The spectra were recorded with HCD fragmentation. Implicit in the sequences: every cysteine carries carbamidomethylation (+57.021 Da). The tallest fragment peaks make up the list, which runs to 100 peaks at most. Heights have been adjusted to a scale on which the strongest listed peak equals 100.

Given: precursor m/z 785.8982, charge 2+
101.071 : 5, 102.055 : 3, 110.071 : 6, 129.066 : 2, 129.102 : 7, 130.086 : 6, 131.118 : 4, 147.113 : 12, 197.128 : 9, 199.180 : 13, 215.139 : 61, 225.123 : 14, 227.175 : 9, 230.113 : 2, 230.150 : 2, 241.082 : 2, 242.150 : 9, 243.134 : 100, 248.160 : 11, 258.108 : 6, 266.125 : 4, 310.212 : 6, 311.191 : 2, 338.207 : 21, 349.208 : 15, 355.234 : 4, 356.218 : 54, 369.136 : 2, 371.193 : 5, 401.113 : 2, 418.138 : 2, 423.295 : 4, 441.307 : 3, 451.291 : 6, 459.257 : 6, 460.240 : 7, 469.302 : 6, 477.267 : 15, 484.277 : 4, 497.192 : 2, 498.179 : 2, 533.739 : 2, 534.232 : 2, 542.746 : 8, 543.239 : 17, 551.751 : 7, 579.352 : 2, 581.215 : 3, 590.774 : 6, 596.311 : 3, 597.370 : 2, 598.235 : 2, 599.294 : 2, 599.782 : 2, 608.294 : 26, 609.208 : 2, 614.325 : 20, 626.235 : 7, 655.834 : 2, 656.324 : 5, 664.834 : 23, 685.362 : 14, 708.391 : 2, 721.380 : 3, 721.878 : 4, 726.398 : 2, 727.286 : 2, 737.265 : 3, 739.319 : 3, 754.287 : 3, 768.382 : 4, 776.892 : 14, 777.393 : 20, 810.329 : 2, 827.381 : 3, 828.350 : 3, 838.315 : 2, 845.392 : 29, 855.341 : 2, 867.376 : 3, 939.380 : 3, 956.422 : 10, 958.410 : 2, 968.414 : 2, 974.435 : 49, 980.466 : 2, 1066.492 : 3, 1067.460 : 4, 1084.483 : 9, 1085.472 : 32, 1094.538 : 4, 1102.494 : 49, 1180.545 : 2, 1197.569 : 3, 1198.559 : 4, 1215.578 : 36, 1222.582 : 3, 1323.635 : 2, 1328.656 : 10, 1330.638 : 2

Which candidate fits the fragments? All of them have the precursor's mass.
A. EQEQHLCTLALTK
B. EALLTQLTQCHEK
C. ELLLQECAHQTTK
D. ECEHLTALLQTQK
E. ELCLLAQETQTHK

ELLLQECAHQTTK, option C. Matches (b and y ions) = 5 for A, 2 for B, 22 for C, 2 for D and 6 for E.

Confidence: 99%
Fragment annotation: {"101.071": "imm Q", "102.055": "a(1)+", "110.071": "imm H", "129.102": "y(1)-H2O+", "130.086": "y(1)-NH3+", "147.113": "y(1)+", "199.180": "int LL-CO", "215.139": "a(2)+", "225.123": "b(2)-H2O+", "227.175": "int LL", "230.113": "int QT", "230.150": "y(2)-H2O+", "242.150": "int LQ", "243.134": "b(2)+", "248.160": "y(2)+", "258.108": "int QE", "266.125": "int HQ", "338.207": "b(3)-H2O+", "349.208": "y(3)+", "355.234": "int LLQ", "356.218": "b(3)+", "369.136": "int CAH", "371.193": "int LQE", "418.138": "int QEC", "441.307": "a(4)+", "451.291": "b(4)-H2O+", "459.257": "y(4)-H2O+", "460.240": "y(4)-NH3+", "469.302": "b(4)+", "477.267": "y(4)+", "484.277": "int LLQE", "497.192": "int CAHQ", "498.179": "int ECAH", "542.746": "y(9)-H2O++", "543.239": "y(9)-NH3++", "551.751": "y(9)++", "579.352": "b(5)-H2O+", "596.311": "y(5)-H2O+", "599.782": "y(10)-NH3++", "608.294": "y(10)++", "614.325": "y(5)+", "655.834": "y(11)-H2O++", "656.324": "y(11)-NH3++", "664.834": "y(11)++", "685.362": "y(6)+", "708.391": "b(6)-H2O+", "721.380": "y(12)++", "721.878": "y(12)++ isotope", "726.398": "b(6)+", "776.892": "precursor-H2O++", "777.393": "precursor-H2O++ isotope", "827.381": "y(7)-H2O+", "845.392": "y(7)+", "956.422": "y(8)-H2O+", "974.435": "y(8)+", "1084.483": "y(9)-H2O+", "1085.472": "y(9)-NH3+", "1094.538": "b(9)+", "1102.494": "y(9)+", "1197.569": "y(10)-H2O+", "1198.559": "y(10)-NH3+", "1215.578": "y(10)+", "1222.582": "b(10)+", "1323.635": "b(11)+", "1328.656": "y(11)+"}